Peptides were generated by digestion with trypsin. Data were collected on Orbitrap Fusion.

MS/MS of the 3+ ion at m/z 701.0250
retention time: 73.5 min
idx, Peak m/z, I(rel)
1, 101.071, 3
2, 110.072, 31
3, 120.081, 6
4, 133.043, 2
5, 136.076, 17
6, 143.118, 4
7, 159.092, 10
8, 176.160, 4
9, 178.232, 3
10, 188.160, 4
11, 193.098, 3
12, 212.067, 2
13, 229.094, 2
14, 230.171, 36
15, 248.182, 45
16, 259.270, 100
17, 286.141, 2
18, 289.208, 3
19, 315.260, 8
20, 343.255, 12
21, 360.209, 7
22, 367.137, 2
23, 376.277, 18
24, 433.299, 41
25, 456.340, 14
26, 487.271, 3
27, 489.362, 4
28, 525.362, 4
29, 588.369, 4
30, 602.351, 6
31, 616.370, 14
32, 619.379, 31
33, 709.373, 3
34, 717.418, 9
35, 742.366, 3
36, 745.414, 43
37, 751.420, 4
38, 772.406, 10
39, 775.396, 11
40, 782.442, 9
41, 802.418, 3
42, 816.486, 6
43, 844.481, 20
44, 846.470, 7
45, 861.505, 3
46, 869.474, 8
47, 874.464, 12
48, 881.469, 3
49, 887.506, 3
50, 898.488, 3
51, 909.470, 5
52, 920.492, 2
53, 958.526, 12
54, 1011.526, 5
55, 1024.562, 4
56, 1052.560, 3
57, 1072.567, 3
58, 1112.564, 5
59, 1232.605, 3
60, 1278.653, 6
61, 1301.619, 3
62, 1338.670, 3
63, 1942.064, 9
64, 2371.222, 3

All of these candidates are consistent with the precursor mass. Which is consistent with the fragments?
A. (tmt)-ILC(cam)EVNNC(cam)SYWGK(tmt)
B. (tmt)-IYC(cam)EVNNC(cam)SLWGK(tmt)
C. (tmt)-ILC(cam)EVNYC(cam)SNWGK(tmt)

A fits best. Ion types: b and y; matched: 13 for A, 4 for B and 9 for C.

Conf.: near certain, 99%
Peak labels: 376.277 -> y1; 433.299 -> y2; 619.379 -> y3; 782.442 -> y4; 869.474 -> y5; 343.255 -> b1; 456.340 -> b2; 616.370 -> b3; 745.414 -> b4; 844.481 -> b5; 958.526 -> b6; 1072.567 -> b7; 1232.605 -> b8; 602.351 -> y3-NH3; 1301.619 -> b9-H2O; 315.260 -> a1; 717.418 -> a4; 816.486 -> a5; 229.094 -> internal NN; 133.043 -> Imm-C(cam); 136.076 -> Imm-Y; 159.092 -> Imm-W; 230.171 -> whole tag